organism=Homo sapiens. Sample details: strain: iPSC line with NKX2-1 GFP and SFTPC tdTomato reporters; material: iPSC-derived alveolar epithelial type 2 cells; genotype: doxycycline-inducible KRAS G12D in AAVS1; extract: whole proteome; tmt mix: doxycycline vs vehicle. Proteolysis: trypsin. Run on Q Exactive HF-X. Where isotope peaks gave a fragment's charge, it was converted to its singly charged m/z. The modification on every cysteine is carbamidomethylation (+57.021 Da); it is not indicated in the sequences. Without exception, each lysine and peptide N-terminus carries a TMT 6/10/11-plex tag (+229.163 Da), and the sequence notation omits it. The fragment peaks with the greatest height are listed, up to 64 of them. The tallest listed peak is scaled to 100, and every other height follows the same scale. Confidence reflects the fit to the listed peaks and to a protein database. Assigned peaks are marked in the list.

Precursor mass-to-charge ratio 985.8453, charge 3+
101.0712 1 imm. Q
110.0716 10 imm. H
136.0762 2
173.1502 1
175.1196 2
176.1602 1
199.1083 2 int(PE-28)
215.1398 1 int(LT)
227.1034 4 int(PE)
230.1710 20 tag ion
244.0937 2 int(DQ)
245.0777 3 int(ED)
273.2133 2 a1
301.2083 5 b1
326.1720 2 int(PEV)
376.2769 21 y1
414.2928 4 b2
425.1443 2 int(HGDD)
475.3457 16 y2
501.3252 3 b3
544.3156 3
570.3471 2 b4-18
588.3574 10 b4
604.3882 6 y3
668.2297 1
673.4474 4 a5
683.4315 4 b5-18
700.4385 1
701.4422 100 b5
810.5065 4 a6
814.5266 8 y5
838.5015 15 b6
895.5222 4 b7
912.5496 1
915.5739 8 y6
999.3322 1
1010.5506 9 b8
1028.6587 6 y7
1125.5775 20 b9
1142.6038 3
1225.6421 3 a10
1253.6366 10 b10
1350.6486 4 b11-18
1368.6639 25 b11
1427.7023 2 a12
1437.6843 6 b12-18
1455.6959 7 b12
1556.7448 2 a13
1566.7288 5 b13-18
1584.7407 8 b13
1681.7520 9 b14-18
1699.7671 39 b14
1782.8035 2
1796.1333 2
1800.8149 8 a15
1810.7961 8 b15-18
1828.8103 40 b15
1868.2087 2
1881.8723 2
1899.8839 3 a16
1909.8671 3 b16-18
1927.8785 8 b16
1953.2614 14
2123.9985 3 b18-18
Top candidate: ALSSLHGDDQDSEDEVLTIPEVK
Probability: 99%
Modifications: only the fixed ones | Theoretical neutral mass: 2954.5126 Da | Precursor mass error: +0.5 ppm | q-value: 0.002 | Protein's organism: Homo sapiens